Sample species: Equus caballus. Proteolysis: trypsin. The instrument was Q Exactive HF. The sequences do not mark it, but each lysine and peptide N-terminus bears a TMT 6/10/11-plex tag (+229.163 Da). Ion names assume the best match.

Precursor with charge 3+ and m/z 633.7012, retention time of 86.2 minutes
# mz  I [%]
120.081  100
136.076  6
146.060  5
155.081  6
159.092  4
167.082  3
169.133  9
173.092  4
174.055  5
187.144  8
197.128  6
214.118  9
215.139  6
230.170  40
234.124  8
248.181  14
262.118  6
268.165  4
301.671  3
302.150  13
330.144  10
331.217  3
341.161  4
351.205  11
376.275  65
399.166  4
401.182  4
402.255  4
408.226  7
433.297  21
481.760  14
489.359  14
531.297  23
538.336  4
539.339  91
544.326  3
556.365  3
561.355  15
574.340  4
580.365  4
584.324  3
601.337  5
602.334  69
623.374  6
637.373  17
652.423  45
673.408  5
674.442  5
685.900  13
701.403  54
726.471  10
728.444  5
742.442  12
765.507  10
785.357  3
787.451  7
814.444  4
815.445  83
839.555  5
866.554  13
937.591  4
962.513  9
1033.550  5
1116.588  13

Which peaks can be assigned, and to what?
F immonium at 120.081; y2 at 539.339; b6 at 815.445; b4 at 602.334; y1 at 376.275; b5 at 701.403; y3 at 652.423; intact tag at 230.170; b3 at 531.297; b9-18 at 1116.588; y5 at 866.554; y4 at 765.507; internal VN at 214.118; b7 at 962.513; internal NF-28 at 234.124; internal TL-28 at 187.144; a6 at 787.451; internal TL-18 at 197.128; internal NF at 262.118; Y immonium at 136.076; internal TL at 215.139; internal AT-18 at 155.081; b8 at 1033.550; a5 at 673.408; internal AT at 173.092; a4 at 574.340; y6 at 937.591; b2 at 402.255; b4-18 at 584.324; b1 at 331.217

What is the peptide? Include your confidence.
TAEAVNFATLLYK, high, 99%

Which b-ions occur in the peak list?
b1, b2, b3, b4, b5, b6, b7 and b8.